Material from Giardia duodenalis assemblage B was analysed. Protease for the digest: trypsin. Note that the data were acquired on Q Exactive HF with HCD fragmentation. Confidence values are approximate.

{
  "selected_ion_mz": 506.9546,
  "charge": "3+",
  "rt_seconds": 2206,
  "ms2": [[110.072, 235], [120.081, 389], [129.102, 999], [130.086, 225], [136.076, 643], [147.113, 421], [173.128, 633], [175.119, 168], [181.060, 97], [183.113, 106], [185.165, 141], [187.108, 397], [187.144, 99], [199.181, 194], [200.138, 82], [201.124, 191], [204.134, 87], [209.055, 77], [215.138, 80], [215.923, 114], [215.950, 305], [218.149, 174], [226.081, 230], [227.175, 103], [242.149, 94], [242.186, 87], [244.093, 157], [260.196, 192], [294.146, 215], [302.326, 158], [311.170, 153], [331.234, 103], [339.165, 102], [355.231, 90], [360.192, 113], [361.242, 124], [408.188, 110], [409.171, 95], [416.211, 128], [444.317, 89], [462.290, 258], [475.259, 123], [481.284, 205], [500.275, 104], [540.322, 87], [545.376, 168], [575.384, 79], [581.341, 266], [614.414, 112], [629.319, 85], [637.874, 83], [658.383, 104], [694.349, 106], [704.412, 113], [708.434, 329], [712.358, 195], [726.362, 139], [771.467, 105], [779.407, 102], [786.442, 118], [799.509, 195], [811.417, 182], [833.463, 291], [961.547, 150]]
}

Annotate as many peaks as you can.
147.113 y1 | 218.149 y2 | 331.234 y3 | 444.317 y4 | 545.376 y5 | 708.434 y6 | 712.358 b7 | 811.417 b8 | 129.102 y1-H2O | 130.086 y1-NH3 | 200.138 y2-H2O | 201.124 y2-NH3 | 694.349 b7-H2O | 136.076 imm(Y)

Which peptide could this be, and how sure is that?
KPLDNGSVYTLLAK (0.98)
Apparently also in the isolation window: ENISLKEELTTLK/3 at m/z 506.62, with 244.093 b2 | 260.196 y2 | 361.242 y3 | 462.290 y4 | 704.412 y6 | 833.463 y7